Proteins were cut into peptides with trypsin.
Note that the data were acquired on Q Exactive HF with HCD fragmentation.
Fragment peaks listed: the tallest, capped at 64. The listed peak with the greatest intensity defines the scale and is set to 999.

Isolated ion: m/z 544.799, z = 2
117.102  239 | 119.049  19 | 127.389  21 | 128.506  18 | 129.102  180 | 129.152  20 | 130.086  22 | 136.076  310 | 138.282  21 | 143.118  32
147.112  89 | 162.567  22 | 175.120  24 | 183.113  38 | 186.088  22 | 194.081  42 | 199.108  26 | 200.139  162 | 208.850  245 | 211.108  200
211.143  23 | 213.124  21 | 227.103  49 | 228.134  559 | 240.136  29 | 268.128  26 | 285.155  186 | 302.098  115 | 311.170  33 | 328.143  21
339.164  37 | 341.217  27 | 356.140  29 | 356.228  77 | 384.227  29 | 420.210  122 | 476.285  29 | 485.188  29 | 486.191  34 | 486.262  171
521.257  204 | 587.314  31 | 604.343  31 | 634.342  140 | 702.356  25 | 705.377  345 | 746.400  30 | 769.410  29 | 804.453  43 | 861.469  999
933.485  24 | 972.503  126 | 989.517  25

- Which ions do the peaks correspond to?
  - y_1, 147.112
- y_4, 420.210
- y_5, 521.257
- y_6, 634.342
- y_7, 705.377
- y_8, 804.453
- y_9, 861.469
- y_10, 989.517
- b_2, 228.134
- b_3, 285.155
- b_4, 384.227
- y_1-H2O, 129.102
- y_1-NH3, 130.086
- y_10-NH3, 972.503
- y_10-H2O(2+), 486.262
- b_2-NH3, 211.108
- b_3-NH3, 268.128
- a_2, 200.139
- a_4, 356.228
- internal QG, 186.088
- internal GVAL, 341.217

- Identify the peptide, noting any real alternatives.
  - VQGVALTGSEK - 0.99

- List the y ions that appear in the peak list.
  y1, y4, y5, y6, y7, y8, y9 and y10.

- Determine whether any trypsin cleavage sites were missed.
  None were missed.